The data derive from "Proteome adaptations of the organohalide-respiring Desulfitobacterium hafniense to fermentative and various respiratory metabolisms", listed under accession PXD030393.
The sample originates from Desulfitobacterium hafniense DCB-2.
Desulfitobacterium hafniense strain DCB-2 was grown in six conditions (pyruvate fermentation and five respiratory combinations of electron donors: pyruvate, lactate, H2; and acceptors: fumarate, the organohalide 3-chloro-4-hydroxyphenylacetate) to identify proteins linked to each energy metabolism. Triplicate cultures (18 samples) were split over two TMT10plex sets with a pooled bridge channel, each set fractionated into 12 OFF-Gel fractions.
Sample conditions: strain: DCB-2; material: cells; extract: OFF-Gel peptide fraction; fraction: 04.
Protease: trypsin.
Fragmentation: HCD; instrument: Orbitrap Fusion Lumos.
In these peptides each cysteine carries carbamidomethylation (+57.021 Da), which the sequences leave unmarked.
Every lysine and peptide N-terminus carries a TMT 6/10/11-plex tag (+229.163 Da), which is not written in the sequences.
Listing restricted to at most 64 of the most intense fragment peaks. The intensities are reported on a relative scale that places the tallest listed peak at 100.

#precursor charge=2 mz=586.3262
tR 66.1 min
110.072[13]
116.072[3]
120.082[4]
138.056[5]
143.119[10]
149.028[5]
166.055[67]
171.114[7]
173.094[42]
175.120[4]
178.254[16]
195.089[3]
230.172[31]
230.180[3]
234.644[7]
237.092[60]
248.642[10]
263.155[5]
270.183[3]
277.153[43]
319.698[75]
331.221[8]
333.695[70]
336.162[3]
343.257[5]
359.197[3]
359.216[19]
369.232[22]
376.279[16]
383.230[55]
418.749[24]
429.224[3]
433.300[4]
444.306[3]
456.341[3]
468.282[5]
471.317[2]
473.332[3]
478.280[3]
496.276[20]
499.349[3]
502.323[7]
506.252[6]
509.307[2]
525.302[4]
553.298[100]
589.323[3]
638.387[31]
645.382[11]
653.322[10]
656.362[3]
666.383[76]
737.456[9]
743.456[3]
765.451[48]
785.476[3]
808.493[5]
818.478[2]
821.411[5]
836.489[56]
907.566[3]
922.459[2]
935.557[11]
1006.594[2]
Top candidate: EHGIVAVAM[Oxidation] (99%)
Theoretical neutral mass: 1170.6270 Da
Observed mass: 1170.638 Da
Peptide ends: one end was not made by the enzyme
Labelled peaks: 553.298 (b_3); 666.383 (b_4); 333.695 (b_4(2+)); 166.055 (y_1); 237.092 (y_2); 836.489 (b_6); 383.230 (b_5(2+)); 765.451 (b_5); 173.094 (y_2-64); 230.172 (cleaved tag); 638.387 (a_4); 418.749 (b_6(2+)); 496.276 (b_2); 359.216 (b_1); 110.072 (immonium H); 935.557 (b_7); 143.119 (int. GI-28); 737.456 (a_5); 331.221 (a_1); 171.114 (int. GI); 808.493 (a_6); 468.282 (b_7(2+)); 525.302 (a_3); 336.162 (y_3); 907.566 (a_7); 195.089 (int. HG); 270.183 (int. GIV); 1006.594 (b_8); 818.478 (b_6-18)